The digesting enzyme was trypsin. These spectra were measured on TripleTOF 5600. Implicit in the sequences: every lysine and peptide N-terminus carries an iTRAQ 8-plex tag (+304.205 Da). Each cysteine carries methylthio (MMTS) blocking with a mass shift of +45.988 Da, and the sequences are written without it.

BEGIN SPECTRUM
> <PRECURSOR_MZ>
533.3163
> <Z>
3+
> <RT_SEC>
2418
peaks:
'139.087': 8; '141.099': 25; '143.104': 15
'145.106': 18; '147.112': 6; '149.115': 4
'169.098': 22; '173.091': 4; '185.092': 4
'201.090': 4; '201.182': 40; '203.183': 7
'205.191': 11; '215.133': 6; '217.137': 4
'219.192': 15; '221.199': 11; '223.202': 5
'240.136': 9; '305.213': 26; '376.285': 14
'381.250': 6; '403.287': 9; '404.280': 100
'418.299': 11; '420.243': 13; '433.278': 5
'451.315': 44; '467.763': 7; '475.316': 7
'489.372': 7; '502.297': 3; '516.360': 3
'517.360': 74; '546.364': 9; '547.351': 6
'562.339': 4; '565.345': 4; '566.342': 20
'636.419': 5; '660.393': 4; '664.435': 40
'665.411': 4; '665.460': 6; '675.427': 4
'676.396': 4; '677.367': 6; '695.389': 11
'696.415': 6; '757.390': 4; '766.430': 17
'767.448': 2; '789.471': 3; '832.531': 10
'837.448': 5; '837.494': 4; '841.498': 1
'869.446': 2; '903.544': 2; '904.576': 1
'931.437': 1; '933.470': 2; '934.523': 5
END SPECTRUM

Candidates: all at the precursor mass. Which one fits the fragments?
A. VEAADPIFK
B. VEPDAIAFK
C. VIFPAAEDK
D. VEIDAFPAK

C fits best. Matched b and y fragment ions: 2 for A, 2 for B, 12 for C and 2 for D.

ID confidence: 99%
Peak identities: 451.315: y1; 566.342: y2; 695.389: y3; 766.430: y4; 837.448: y5; 934.523: y6; 467.763: y6++; 404.280: b1; 517.360: b2; 664.435: b3; 832.531: b5; 903.544: b6; 677.367: y3-H2O; 376.285: a1; 489.372: a2; 169.098: internal PA; 240.136: internal PAA; 305.213: cleaved tag